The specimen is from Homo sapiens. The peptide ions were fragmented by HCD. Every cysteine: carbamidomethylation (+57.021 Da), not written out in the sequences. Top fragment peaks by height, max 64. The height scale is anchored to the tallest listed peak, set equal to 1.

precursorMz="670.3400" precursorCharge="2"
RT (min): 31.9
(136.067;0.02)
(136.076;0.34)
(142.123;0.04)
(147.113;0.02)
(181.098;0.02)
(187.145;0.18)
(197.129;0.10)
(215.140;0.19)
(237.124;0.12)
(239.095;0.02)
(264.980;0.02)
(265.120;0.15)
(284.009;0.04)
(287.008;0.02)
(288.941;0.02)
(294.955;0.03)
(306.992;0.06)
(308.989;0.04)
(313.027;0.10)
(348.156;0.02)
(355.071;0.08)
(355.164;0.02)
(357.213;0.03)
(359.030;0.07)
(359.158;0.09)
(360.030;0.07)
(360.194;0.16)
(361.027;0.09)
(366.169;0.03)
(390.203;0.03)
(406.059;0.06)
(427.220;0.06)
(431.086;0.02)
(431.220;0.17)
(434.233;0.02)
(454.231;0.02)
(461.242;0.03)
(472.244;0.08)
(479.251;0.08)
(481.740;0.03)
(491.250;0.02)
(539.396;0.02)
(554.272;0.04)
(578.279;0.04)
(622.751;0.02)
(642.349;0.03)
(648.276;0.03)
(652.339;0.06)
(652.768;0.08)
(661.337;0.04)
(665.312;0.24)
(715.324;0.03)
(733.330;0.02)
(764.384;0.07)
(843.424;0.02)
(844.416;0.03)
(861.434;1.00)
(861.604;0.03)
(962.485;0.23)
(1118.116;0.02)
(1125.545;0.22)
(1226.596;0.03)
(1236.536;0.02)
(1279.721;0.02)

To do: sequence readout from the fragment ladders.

Neutral mass 1338.665 Da (precursor m/z 670.3400, 2+).

y series, C-terminal residue first, counted from water plus a proton (19.018):
y1 147.113: +128.095 = K
y3 390.203: +243.090 = tentatively D + Q, or E + N, or G + W, order unknown
y4 491.250: +101.047 = T
y5 578.279: +87.029 = S
y6 665.312: +87.033 = S
y7 764.384: +99.072 = V
y8 861.434: +97.050 = P
y9 962.485: +101.051 = T
y10 1125.545: +163.060 = Y
y11 1226.596: +101.051 = T
From the end of the y ladder to the whole peptide (MH+): 113.08 = L/I

We read the b series from the N-terminus, starting from a proton (1.007):
b2 215.140: +214.133 = tentatively L/I + T, order unknown
b4 479.251: +264.111 = tentatively T + Y, order unknown

Putting the steps together: LTYTPVSST<243.090>K. This is not a full sequence. Leu and Ile weigh the same, so both are written L.

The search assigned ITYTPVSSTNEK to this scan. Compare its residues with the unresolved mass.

NE weighs 243.086, for the gap of 243.090.
Its calculated mass is 1338.667 Da, and the precursor gives 1338.665.

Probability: 99%
Annotation: Imm-Y at 136.08, y1+ at 147.11, a2+ at 187.15, b2-H2O+ at 197.13, b2+ at 215.14, TY-CO internal at 237.12, TY internal at 265.12, TYT-H2O internal at 348.16, b3-H2O+ at 360.19, TYT internal at 366.17, y3+ at 390.20, y8++ at 431.22, b4-H2O+ at 461.24, PVSST internal at 472.24, b4+ at 479.25, y9++ at 481.74, y4+ at 491.25, y10-H2O++ at 554.27, y5+ at 578.28, parent-H2O++ at 661.34, y6+ at 665.31, y7+ at 764.38, y8-H2O+ at 843.42, y8-NH3+ at 844.42, y8+ at 861.43, y9+ at 962.49, y10+ at 1125.55, y11+ at 1226.60